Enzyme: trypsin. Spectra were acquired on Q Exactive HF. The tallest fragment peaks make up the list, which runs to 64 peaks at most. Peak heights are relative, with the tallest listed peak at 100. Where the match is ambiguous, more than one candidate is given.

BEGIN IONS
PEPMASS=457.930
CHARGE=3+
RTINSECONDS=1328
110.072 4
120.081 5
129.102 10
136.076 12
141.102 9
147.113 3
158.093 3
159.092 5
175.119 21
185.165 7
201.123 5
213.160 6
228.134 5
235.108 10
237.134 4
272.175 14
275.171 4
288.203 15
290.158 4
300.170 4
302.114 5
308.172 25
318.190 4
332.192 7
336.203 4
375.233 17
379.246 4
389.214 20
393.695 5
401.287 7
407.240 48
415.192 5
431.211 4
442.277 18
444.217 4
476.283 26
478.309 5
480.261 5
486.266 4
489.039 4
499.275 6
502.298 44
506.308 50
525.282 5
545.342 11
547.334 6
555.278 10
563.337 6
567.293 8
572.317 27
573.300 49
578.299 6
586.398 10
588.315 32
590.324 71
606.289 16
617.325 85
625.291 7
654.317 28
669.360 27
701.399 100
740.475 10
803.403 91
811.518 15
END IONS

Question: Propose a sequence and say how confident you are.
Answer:
#1 AVHVVYINTSLR	secure

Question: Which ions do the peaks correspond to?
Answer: 590.324 y5, 506.308 b5, 573.300 y5-NH3, 407.240 b4, 572.317 y5-H2O, 476.283 y4, 308.172 b3, 175.119 y1, 375.233 y3, 288.203 y2, 136.076 imm(Y), 499.275 b9(2+), 478.309 a5, 336.203 int(VHV), 110.072 imm(H), 290.158 b3-H2O, 379.246 a4, 158.093 y1-NH3
Apparently also in the isolation window: IWDIGGQK (2+), giving 147.113 y1, 275.171 y2, 300.170 b2, 332.192 y3, 389.214 y4, 502.298 y5, 617.325 y6, 803.403 y7